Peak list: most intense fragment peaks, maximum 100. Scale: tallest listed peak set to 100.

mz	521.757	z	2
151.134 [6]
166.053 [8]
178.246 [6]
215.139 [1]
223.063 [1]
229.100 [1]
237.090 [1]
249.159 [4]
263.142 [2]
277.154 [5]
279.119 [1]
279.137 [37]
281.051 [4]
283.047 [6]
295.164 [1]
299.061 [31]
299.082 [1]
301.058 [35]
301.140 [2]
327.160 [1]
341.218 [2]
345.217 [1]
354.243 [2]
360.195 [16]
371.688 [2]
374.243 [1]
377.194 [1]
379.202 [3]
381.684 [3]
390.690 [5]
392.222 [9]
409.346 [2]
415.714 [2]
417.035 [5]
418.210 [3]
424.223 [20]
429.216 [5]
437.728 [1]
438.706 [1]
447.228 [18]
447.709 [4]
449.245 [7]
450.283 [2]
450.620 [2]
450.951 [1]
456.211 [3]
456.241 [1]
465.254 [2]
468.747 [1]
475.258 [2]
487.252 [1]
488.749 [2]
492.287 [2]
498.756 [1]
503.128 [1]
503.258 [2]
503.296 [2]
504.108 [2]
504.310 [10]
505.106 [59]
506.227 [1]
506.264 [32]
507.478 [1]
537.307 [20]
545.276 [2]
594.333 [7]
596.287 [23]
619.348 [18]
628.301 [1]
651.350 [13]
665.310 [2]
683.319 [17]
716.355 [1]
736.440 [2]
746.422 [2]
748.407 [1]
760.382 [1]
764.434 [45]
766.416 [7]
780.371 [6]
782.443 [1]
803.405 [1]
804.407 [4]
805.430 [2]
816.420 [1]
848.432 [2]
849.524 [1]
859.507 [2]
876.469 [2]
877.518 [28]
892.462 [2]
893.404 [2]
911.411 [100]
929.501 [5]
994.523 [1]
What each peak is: y2 (263.142), y3 (360.195), y4 (447.228), b5 (596.287), b6 (683.319), b7 (780.371), b8 (911.411), y4-H2O (429.216), b6-H2O (665.310), b8-H2O (893.404)
Plausible peptides:
1) FPGFFSPML | 0.98
Modifications: none; Calculated monoisotopic mass: 1041.4994 Da; Bonds covered: 4 of 8; From protein: Fibrinogen alpha chain (FGA, P02671); Position in protein: 529-537; Organism: Homo sapiens; Precursor neutral mass: 1041.499 Da
Probable co-eluting peptide: YLFLGGILM[+15.9949] (2+), giving y1 (166.053), b2 (277.154), y2 (279.137), y3 (392.222), b3 (424.223), y4 (449.245), y5 (506.264), b4 (537.307), y6 (619.348), b6 (651.350), b7 (764.434), y7 (766.416), b8 (877.518)

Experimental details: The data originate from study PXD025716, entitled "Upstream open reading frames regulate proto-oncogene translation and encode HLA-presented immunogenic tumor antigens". The sample was taken from Homo sapiens. Experimental condition: material: CD34-enriched hematopoietic progenitor cells from mobilized blood; clinical group: benign (no hematological malignancy); extract: HLA class I peptides (W6/32 immunoaffinity); method: nano-LC-MS/MS, Orbitrap Fusion Lumos, CID, positive. Enzyme field: none; sample not digested. How were the ions fragmented? By CID.